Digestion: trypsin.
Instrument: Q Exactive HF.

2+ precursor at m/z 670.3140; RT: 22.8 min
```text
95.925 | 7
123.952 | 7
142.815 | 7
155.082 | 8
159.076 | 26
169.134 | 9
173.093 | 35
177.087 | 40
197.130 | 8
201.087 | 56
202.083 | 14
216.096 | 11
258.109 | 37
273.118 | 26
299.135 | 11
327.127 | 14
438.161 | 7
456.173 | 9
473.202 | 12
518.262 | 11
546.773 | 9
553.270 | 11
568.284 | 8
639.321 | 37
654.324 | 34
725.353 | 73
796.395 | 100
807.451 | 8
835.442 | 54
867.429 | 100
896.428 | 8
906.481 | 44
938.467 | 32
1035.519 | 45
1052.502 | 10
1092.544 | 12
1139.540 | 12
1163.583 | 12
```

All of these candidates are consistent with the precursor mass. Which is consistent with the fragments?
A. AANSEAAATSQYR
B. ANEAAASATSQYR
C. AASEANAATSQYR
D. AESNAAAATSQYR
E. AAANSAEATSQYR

AESNAAAATSQYR (D).

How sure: 99%
What each peak is: y4 553.270, y5 654.324, y6 725.353, y7 796.395, y8 867.429, y9 938.467, y10 1052.502, y11 1139.540, b2 201.087, b5 473.202, b5-17 456.173, a2 173.093, internal-SN 202.083, internal-SQ 216.096, internal-SNA 273.118
Probably co-isolated: APRNEAPVAEGASA/2 at m/z 670.33, with y2 177.087, b5 568.284, b6 639.321, b8 835.442, b9 906.481, b10 1035.519, b11 1092.544, b12 1163.583